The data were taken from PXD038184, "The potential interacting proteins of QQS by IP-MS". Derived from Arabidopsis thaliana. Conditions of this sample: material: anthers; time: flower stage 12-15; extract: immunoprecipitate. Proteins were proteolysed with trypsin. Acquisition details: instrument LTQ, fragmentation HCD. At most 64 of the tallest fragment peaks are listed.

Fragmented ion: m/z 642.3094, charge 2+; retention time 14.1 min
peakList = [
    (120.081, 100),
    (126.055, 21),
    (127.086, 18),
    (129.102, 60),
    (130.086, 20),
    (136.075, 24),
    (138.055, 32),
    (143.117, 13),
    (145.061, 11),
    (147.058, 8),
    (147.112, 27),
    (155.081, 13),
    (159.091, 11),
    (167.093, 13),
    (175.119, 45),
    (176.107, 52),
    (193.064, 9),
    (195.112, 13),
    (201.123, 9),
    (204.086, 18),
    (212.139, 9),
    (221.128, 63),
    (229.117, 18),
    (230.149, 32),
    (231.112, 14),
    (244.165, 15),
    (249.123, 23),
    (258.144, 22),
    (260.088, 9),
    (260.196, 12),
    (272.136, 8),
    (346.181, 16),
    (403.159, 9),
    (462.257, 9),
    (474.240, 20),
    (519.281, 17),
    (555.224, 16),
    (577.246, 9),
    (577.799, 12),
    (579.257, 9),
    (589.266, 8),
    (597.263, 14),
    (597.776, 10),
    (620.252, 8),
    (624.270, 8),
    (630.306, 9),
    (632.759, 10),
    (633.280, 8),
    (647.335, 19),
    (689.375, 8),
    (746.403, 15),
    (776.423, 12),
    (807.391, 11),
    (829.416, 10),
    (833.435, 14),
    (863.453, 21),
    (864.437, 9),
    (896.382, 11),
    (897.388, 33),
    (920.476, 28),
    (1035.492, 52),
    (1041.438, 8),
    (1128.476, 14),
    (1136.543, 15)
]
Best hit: FTDSSVQSD(cam)IK (likely)
Neutral mass: 1282.604 Da
Annotated peaks:
147.11	y1
260.20	y2
519.28	y4
647.34	y5
746.40	y6
833.44	y7
1035.49	y9
1136.54	y10
249.12	b2
129.10	y1-H2O
130.09	y1-NH3
630.31	y5-NH3
231.11	b2-H2O
221.13	a2
120.08	imm. F